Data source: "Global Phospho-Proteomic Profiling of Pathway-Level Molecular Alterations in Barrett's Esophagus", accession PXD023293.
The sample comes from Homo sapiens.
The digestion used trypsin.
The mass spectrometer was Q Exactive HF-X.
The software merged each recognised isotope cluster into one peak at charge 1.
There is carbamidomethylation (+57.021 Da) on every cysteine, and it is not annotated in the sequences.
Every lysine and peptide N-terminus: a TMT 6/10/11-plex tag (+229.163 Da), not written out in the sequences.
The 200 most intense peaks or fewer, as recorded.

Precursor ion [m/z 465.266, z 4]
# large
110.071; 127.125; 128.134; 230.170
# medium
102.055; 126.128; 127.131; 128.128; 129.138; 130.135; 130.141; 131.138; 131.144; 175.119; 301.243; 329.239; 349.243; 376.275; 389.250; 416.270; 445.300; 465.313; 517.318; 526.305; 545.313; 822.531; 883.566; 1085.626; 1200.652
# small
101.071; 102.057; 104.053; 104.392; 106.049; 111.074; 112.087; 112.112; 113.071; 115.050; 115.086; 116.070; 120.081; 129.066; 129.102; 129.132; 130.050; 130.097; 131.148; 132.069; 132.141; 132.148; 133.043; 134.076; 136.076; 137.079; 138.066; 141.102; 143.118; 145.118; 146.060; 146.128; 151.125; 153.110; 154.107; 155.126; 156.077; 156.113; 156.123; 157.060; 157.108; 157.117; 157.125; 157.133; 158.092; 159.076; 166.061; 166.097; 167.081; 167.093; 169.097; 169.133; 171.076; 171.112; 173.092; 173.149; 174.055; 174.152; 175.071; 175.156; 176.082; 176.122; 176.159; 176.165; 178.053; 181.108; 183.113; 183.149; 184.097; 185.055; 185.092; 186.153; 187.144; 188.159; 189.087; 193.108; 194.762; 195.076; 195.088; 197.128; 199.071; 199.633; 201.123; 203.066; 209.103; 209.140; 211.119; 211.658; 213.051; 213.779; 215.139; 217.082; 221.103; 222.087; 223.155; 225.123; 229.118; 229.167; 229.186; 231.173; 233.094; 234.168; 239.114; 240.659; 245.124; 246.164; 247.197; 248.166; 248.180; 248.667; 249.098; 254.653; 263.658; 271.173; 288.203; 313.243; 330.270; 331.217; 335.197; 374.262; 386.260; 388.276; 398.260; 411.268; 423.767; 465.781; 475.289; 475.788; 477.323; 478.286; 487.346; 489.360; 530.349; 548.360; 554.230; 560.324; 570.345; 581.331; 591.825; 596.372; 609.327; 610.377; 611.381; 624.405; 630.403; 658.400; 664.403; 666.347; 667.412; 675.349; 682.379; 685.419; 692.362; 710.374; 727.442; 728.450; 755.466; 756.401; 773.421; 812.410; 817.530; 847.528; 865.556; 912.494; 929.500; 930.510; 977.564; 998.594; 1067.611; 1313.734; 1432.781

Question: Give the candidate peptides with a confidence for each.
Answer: VSELDSDKHTIR
Est. probability: 0.99

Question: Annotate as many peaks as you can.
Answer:
  175.119 y(1)
  288.203 y(2)
  389.250 y(3)
  526.305 y(4)
  263.658 y(4)++
  883.566 y(5)
  998.594 y(6)
  1085.626 y(7)
  1200.652 y(8)
  1313.734 y(9)
  329.239 b(1)
  416.270 b(2)
  545.313 b(3)
  658.400 b(4)
  773.421 b(5)
  157.108 y(1)-H2O
  158.092 y(1)-NH3
  271.173 y(2)-NH3
  254.653 y(4)-H2O++
  865.556 y(5)-H2O
  1067.611 y(7)-H2O
  591.825 y(8)-H2O++
  756.401 y(11)-H2O++
  398.260 b(2)-H2O
  301.243 a(1)
  388.276 a(2)
  517.318 a(3)
  630.403 a(4)
  175.071 int. DS-CO
  185.055 int. DS-H2O
  187.144 int. TI-CO
  189.087 int. SE-CO
  197.128 int. TI-H2O
  199.071 int. SE-H2O
  201.123 int. LD-CO
  203.066 int. DS
  211.119 int. HT-CO
  215.139 int. TI
  217.082 int. SE
  221.103 int. HT-H2O
  229.118 int. LD
  239.114 int. HT
  560.324 int. SDK
  596.372 int. KHT
  675.349 int. DSDK
  102.055 imm. E
  110.071 imm. H
  112.087 imm. R-NH3
  230.170 tag ion
  126.128 reporter ion
  127.125 reporter ion
  127.131 reporter ion
  128.128 reporter ion
  128.134 reporter ion
  129.132 reporter ion
  129.138 reporter ion
  130.135 reporter ion
  130.141 reporter ion
  131.138 reporter ion
  131.144 reporter ion
  131.148 reporter ion
  111.074 imm. H iso1
  176.122 y(1) iso1
  231.173 tag ion iso1

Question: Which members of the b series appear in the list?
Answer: b1, b2, b3, b4 and b5.

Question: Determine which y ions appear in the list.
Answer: y1, y2, y3, y4, y5, y6, y7, y8 and y9.

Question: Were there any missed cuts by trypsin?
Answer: Missed sites: 1, after K8.